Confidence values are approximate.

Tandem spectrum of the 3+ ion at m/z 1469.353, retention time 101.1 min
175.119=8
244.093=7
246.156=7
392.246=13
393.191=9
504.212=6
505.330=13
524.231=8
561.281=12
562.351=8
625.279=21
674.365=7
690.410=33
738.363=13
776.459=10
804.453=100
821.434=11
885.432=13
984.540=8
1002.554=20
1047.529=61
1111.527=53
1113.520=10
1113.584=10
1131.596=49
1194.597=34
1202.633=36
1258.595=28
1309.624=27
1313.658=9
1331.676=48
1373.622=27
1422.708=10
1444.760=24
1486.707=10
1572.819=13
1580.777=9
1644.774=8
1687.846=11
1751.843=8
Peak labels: 175.119 (y1 +R) | 246.156 (y2 +A) | 393.191 (y3 +M(ox)) | 524.231 (y4 +M) | 625.279 (y5 +T) | 738.363 (y6 +L) | 885.432 (y7 +F) | 1111.527 (y9 +PE) | 1258.595 (y10 +F) | 1373.622 (y11 +D) | 1486.707 (y12 +I) | 1644.774 (y14 +GT) | 392.246 (b1 +(tmtpro)-S) | 505.330 (b2 +L) | 562.351 (b3 +G) | 690.410 (b4 +Q) | 804.453 (b5 +N) | 1002.554 (b7 +PT) | 1131.596 (b8 +E) | 1202.633 (b9 +A) | 1331.676 (b10 +E) | 1444.760 (b11 +L) | 1572.819 (b12 +Q) | 1687.846 (b13 +D) | 561.281 (y5-CH4SO) | 674.365 (y6-CH4SO) | 821.434 (y7-CH4SO) | 1047.529 (y9-CH4SO) | 1194.597 (y10-CH4SO) | 1309.624 (y11-CH4SO) | 1422.708 (y12-CH4SO) | 1580.777 (y14-CH4SO) | 1751.843 (y16-CH4SO) | 984.540 (b7-H2O) | 1113.584 (b8-H2O) | 1313.658 (b10-H2O) | 776.459 (a5) | 244.093 (internal-QD) | 504.212 (internal-LQDM(ox))
Candidate peptides:
1. (tmtpro)-SLGQNPTEAELQDM(ox)INEVDADGNGTIDFPEFLTMM(ox)AR, probability 0.90
2. (tmtpro)-SLGQNPTEAELQDM(ox)INEVDADGNGTIDFPEFLTM(ox)MAR, probability 0.10
The fragments leave the site open.
Mods: a TMTpro tag on the N-terminus, oxidation on M14 and oxidation on M35
Molecular formula: C180[13C]7H294N46[15N]2O68S3
Calculated monoisotopic mass: 4405.0361 Da
Neutral mass: 4405.037 Da
Residues whose order the peaks leave open: P6-T7, M14-N23, G24-T25, P29-E30

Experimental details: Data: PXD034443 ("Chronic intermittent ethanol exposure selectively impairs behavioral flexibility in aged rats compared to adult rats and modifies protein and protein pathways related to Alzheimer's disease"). Organism(s): Rattus norvegicus. Experimental condition: material: hippocampus; time: aged (70 weeks old at start); tmt mix: ethanol gavage and water gavage rats; fraction: 16. enzyme=trypsin. Analysis was carried out on Q Exactive HF.